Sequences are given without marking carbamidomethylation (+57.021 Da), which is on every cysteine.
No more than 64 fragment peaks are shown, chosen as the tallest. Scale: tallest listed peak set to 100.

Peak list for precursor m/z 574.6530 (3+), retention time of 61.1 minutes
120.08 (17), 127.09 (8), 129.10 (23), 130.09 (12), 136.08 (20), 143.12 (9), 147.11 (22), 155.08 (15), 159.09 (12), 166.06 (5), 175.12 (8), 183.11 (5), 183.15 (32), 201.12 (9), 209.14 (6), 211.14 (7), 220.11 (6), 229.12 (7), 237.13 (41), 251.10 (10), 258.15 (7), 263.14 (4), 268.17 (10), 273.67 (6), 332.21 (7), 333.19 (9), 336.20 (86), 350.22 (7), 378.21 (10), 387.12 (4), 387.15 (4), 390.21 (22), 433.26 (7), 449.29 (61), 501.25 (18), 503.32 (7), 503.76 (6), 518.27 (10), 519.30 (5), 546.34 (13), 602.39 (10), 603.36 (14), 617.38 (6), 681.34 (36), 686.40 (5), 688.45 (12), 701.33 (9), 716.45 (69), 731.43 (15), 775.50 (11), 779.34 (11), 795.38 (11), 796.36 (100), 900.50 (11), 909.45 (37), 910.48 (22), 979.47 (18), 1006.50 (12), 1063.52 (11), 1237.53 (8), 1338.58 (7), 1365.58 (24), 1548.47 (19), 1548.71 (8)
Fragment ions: 127.09 internal GP-CO; 129.10 y1-H2O; 130.09 y1-NH3; 136.08 immonium Y; 147.11 y1; 155.08 internal GP; 159.09 immonium W; 183.15 internal LP-CO; 201.12 internal LN(deam)-CO; 209.14 a2; 211.14 internal LP; 229.12 internal LN(deam); 237.13 b2; 268.17 internal PLG; 273.67 b5(2+); 333.19 y2; 336.20 b3; 350.22 internal HVL; 390.21 y3; 449.29 b4; 501.25 y4-NH3; 503.76 y8(2+); 518.27 y4; 546.34 b5; 681.34 y5; 688.45 a7; 716.45 b7; 779.34 y6-NH3; 796.36 y6; 909.45 y7; 1006.50 y8; 1063.52 y9
Suggested sequence: VHVLPLGPLN(deam)YQGWK (high, 99%)
Calculated mass: 1720.9301 Da
Share of listed intensity explained: 71%
Backbone bonds with an ion: 13 of 14
Protein: Flagellar filament outer layer protein FlaA (FUT82_03550, A0A0B7GV46)
Neutral mass: 1720.937 Da
Order not shown by the fragments: V1-H2

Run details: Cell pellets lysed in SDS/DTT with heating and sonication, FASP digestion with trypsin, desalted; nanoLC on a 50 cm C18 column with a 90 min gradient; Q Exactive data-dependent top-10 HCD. Sample details: organism: Treponema phagedenis; material: cell pellet. Digestion was done with trypsin. The mass spectrometer was Q Exactive.